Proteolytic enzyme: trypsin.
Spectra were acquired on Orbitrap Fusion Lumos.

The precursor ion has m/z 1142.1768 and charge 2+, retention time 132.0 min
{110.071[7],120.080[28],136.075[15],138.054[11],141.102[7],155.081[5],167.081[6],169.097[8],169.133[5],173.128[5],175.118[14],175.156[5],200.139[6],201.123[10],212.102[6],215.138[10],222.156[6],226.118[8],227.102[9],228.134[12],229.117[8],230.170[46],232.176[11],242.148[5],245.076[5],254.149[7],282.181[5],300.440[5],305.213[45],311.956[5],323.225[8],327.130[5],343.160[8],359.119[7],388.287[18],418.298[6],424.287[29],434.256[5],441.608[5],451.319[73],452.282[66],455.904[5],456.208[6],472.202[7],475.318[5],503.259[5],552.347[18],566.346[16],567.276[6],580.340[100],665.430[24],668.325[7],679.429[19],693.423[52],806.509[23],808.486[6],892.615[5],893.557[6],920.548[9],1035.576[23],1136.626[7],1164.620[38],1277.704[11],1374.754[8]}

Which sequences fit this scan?
(+304.21)-FQILNDEIITILDK(+304.21)
ID confidence: 99%

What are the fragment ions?
451.32,y1
566.35,y2
679.43,y3
893.56,y5
452.28,b1
580.34,b2
693.42,b3
806.51,b4
920.55,b5
1035.58,b6
1164.62,b7
1277.70,b8
424.29,a1
552.35,a2
665.43,a3
1136.63,a7
200.14,int. LN-CO
201.12,int. LD-CO
215.14,int. IT
228.13,int. LN
229.12,int. LD
242.15,int. QI
245.08,int. DE
343.16,int. LND
359.12,int. NDE
472.20,int. LNDE
120.08,imm. F
305.21,cleaved tag

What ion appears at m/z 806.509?
m/z: 806.509 | Ion: b4 | Description: the first 4 residues (FQIL), charge 1+

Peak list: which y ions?
y1, y2, y3 and y5.

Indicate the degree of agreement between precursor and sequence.
The theoretical value, m/z 1142.1764, yields a relative error of +0.3 ppm.

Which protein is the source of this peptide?
Cytoplasmic FMR1-interacting protein 1 (Cyfip1, Q7TMB8), residues 1211 to 1224.